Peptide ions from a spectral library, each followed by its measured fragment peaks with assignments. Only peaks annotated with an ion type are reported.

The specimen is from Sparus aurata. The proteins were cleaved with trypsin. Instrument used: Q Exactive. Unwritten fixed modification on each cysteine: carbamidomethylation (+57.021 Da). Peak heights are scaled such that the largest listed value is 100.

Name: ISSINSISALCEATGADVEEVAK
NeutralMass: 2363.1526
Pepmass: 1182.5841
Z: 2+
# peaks
173.128 (21) (a(2))
201.122 (19) (b(2))
218.149 (16) (y(2))
270.144 (30) (b(3)-H2O)
274.120 (21) (LC internal)
297.155 (26) (SIN-H2O internal)
315.165 (23) (SIN internal)
402.197 (22) (SSIN internal)
497.271 (18) (b(5)-H2O)
575.301 (19) (y(5))
584.301 (23) (b(6)-H2O)
602.313 (18) (b(6))
674.368 (25) (y(6))
789.395 (22) (y(7))
855.454 (15) (b(9)-H2O)
917.456 (41) (y(9))
1018.500 (41) (y(10))
1089.538 (34) (y(11))
1218.583 (21) (y(12))
1378.609 (81) (y(13))
1491.693 (58) (y(14))
1562.734 (40) (y(15))
1649.761 (100) (y(16))
1762.845 (22) (y(17))
1849.872 (16) (y(18))
1963.918 (17) (y(19))
Probability correct: 99%